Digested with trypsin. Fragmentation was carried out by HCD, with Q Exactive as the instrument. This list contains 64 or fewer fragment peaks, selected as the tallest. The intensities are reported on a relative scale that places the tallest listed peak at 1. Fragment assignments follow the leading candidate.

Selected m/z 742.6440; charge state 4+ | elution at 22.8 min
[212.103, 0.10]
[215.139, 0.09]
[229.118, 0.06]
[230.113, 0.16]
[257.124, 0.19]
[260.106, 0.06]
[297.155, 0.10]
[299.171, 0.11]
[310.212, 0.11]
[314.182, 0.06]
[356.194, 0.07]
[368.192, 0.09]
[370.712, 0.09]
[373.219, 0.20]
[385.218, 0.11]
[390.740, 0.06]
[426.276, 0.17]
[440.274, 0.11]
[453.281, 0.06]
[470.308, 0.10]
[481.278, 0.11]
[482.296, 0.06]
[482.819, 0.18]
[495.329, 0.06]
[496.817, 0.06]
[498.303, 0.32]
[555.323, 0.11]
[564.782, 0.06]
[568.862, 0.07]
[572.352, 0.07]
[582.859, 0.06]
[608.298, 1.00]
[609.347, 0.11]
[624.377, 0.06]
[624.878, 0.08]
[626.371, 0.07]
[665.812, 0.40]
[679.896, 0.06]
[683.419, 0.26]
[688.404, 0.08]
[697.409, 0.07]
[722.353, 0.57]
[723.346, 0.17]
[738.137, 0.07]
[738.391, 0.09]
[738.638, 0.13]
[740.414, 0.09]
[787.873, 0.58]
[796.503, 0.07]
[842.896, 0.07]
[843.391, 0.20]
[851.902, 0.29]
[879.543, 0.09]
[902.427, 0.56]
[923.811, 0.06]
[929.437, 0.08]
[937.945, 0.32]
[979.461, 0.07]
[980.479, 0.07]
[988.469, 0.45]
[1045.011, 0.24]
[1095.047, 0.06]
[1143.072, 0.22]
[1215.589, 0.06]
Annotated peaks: 373.219 y3; 626.371 y5; 740.414 y6; 370.712 y6++; 564.782 y9++; 1215.589 y10; 608.298 y10++; 665.812 y11++; 722.353 y12++; 787.873 y13++; 851.902 y14++; 902.427 y15++; 937.945 y16++; 988.469 y17++; 1045.011 y18++; 1143.072 y20++; 314.182 b3; 385.218 b4; 498.303 b5; 555.323 b6; 683.419 b7; 390.740 b8++; 879.543 b9; 440.274 b9++; 496.817 b10++; 582.859 b12++; 697.409 b14++; 356.194 y3-NH3; 609.347 y5-NH3; 842.896 y14-H2O++; 843.391 y14-NH3++; 929.437 y16-NH3++; 979.461 y17-H2O++; 297.155 b3-NH3; 368.192 b4-NH3; 481.278 b5-NH3; 624.377 b13-H2O++; 688.404 b14-H2O++; 470.308 a5; 738.137 p-H2O++++; 738.391 p-NH3++++; 212.103 internal NP; 215.139 internal IT; 229.118 internal LD; 230.113 internal TQ; 257.124 internal ANA; 260.106 internal QM; 299.171 internal NAL; 310.212 internal PVI; 482.296 internal PVITA; 624.878 b13-H2O++ isotope; 738.638 p-NH3++++ isotope
Best hit: KANALGKPVITATQMLDSMQENPRPTR (confidence 0.99)
Modifications: none; Elemental formula: C125H215N39O40S2; Backbone bonds with an ion: 19 of 26; Measured neutral mass: 2966.547 Da; Stretches of unproven order: K1-N3, M19-E21, P23-R24, P25-R27